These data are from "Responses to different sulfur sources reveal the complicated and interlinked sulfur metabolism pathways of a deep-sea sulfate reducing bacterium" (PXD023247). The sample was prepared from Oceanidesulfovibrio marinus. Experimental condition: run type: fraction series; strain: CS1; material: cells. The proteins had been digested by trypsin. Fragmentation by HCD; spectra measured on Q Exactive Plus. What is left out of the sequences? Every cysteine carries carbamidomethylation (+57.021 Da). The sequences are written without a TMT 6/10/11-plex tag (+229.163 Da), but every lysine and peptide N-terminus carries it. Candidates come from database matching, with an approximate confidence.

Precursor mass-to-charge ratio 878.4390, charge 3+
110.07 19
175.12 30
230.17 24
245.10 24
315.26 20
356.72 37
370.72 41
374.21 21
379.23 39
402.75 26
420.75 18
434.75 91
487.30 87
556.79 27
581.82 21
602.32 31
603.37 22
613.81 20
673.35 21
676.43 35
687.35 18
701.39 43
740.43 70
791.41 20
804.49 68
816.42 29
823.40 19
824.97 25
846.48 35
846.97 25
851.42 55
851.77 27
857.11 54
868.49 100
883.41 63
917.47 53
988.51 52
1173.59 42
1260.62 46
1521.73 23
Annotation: y1 +R = 175.12; y3 +QA = 374.21; y4 +I = 487.30; y5 +D = 602.32; y6 +V = 701.39; y7 +D = 816.42; y8 +T = 917.47; y9 +A = 988.51; y11 +GQ = 1173.59; y12 +S = 1260.62; y15 +GGF = 1521.73; y17++ +PM[Oxidation] = 883.41; b3 +IM[Oxidation]I = 603.37; b4 +H = 740.43; b4++ = 370.72; b5 +Q = 868.49; b5++ = 434.75; b7++ +PM[Oxidation] = 556.79; b9++ +GG = 613.81; b10++ +F = 687.35; b13++ +SGQ = 823.40; b4-CH4SO = 676.43; b5-CH4SO = 804.49; a1 = 315.26; parent-CH4SO+++ = 857.11; internal PM[Oxidation] = 245.10; Imm-H = 110.07; tag ion = 230.17
Proposed peptide: IM[Oxidation]IHQPM[Oxidation]GGFSGQATDVDIQAR [0.99]
Formula: C109[13C]4H182N31[15N]O36S2
Explained intensity: 77%
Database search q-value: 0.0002
Protein match: ATP-dependent Clp protease proteolytic subunit (clpP, A0A6P1ZFE2)
Taxon: Oceanidesulfovibrio marinus
Neutral mass: 2632.295 Da
Order not shown by the fragments: I1-I3, P6-M7, G12-Q13, Q20-A21